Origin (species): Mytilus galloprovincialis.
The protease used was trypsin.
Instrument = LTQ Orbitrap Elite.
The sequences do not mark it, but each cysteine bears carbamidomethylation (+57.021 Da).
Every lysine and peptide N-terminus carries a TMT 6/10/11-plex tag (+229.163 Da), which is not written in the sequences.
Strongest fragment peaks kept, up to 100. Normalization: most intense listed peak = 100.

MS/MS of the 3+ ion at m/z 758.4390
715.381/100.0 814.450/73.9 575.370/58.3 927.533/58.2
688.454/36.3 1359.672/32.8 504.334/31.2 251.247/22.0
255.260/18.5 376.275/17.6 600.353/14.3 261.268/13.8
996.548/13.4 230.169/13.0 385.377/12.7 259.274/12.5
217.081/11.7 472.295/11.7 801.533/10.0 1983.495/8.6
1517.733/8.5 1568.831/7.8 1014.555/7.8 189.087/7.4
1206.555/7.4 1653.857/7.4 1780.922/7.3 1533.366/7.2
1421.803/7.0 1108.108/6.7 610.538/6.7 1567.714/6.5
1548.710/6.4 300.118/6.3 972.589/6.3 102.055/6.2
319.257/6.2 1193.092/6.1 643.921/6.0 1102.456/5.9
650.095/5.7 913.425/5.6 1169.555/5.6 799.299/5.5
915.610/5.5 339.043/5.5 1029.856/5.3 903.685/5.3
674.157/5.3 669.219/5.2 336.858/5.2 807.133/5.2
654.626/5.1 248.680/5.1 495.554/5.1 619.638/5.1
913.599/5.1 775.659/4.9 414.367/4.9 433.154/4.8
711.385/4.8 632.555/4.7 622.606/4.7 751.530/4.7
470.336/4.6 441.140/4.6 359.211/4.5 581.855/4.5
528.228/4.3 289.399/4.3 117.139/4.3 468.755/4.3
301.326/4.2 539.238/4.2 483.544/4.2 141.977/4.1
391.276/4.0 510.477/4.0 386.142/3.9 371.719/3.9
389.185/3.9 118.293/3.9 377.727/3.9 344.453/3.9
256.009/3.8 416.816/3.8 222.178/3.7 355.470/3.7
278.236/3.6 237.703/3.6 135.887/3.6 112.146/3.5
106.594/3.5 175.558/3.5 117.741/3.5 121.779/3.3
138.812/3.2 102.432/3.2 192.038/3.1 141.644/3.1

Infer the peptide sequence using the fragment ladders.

Precursor m/z 758.4390 at 3+ works out to 2272.295 Da neutral mass.

y series, read from the C-terminus, starting from water plus a proton (19.018):
y1 376.275: +357.257 = K(+229.16)
y2 504.334: +128.059 = Q
y3 575.370: +71.036 = A
y4 688.454: +113.084 = L/I
y5 801.533: +113.079 = L/I
The whole peptide (MH+) lies 1471.77 above the last y ion, matching an unread stretch

b series from the N-terminal end, starting value H+ (1.007):
b1 359.211: +358.204 = E with the terminal +229.16
b2 472.295: +113.084 = L/I
b3 600.353: +128.058 = Q
b4 715.381: +115.028 = D
b5 814.450: +99.069 = V
b6 927.533: +113.083 = L/I
b7 1014.555: +87.022 = S
b? 1359.672: +345.117 = an unread stretch

The complement of y 801.533 lies 113.10 from b 1359.672: L/I

These steps get as far as ELQDVLS<gap 345.117>LLLAQK, leaving the gaps open. Read L as L or I.

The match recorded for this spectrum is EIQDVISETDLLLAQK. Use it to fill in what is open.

- ETD: calculated 345.117, observed 345.117
Peptide mass: 2272.293 Da (calculated).

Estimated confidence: firm
Assigned peaks: y1 at 376.275, y2 at 504.334, y3 at 575.370, y4 at 688.454, y5 at 801.533, b1 at 359.211, b2 at 472.295, b3 at 600.353, b4 at 715.381, b5 at 814.450, b6 at 927.533, b7 at 1014.555, b10 at 1359.672, b7-H2O at 996.548, b12-NH3 at 1568.831, internal-SE-CO at 189.087, internal-SE at 217.081, internal-SETD at 433.154, immonium E at 102.055, cleaved tag at 230.169